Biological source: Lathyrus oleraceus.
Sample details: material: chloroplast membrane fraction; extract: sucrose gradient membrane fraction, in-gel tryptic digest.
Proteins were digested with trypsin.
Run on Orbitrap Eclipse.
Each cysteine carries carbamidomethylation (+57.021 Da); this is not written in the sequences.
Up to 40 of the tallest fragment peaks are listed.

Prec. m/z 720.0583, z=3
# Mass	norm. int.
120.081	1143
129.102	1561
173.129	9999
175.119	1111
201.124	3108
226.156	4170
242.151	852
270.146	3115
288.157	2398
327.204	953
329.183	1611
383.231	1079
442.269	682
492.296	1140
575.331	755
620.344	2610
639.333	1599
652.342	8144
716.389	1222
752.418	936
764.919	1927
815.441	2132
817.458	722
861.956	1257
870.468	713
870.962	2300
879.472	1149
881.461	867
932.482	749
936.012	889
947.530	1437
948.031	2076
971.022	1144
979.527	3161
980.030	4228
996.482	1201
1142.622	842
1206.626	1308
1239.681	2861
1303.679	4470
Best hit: SLSLQTPKPPLDELM(+15.99)AFVR
Confidence: confident
Chemical formula: C97H160N24O29S; Share of listed intensity explained: 97%; Backbone bonds with an ion: 14 of 18; Protein: Protein root UVB sensitive 6 (KIW84_040022, A0A9D4X413); Species: Pisum sativum; Precursor neutral mass: 2157.153 Da; Stretches of unproven order: S1-L2, P10-L11, A16-V18
Labelled peaks: 120.08 -> imm(F), 173.13 -> a2, 175.12 -> y1, 201.12 -> b2, 226.16 -> int(PK), 242.15 -> int(LQ), 270.15 -> b3-H2O, 288.16 -> b3, 327.20 -> int(TPK), 329.18 -> int(SLQ), 383.23 -> b4-H2O, 442.27 -> int(LSLQ), 492.30 -> y4, 575.33 -> y5-CH4SO, 620.34 -> y11-CH4SO++, 639.33 -> y5, 652.34 -> y11++, 716.39 -> y12++, 752.42 -> y6, 764.92 -> y13++, 815.44 -> y14++, 817.46 -> y7-CH4SO, 870.47 -> y15-H2O++, 870.96 -> y15-NH3++, 879.47 -> y15++, 881.46 -> y7, 932.48 -> y8-CH4SO, 936.01 -> y16++, 947.53 -> y17-CH4SO++, 948.03 -> y17-CH4SO++ M+1, 971.02 -> y17-NH3++, 979.53 -> y17++, 980.03 -> y17++ M+1, 996.48 -> y8, 1142.62 -> y10-CH4SO, 1206.63 -> y10, 1239.68 -> y11-CH4SO, 1303.68 -> y11